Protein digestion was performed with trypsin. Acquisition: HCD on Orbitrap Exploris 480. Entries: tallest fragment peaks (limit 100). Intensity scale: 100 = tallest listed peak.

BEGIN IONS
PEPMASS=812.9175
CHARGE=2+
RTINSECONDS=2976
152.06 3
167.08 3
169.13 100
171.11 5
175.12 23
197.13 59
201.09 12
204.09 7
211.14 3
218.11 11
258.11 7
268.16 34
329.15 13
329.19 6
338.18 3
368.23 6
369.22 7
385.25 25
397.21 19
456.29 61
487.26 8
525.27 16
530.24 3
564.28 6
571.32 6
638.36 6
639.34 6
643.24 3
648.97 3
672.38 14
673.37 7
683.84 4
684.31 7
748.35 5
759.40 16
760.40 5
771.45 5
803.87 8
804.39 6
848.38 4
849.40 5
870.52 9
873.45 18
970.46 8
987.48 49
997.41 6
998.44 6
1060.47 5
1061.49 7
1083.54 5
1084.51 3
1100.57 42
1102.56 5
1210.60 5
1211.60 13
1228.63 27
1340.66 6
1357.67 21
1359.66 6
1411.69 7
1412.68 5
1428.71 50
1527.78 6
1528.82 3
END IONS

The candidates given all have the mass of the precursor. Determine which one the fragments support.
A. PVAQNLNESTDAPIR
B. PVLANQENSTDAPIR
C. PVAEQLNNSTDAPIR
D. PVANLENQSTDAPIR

PVAEQLNNSTDAPIR, candidate C.

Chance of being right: 99%
Peak annotations:
175.12,y1 +R
385.25,y3 +PI
456.29,y4 +A
571.32,y5 +D
672.38,y6 +T
759.40,y7 +S
873.45,y8 +N
987.48,y9 +N
1100.57,y10 +L
1228.63,y11 +Q
1357.67,y12 +E
1428.71,y13 +A
1527.78,y14 +V
197.13,b2 +PV
268.16,b3 +A
397.21,b4 +E
525.27,b5 +Q
638.36,b6 +L
368.23,y3-NH3
970.46,y9-NH3
1083.54,y10-NH3
1210.60,y11-H2O
1211.60,y11-NH3
1340.66,y12-NH3
1411.69,y13-NH3
169.13,a2
369.22,a4
171.11,internal-VA
201.09,internal-AE
211.14,internal-PI
258.11,internal-EQ
329.15,internal-AEQ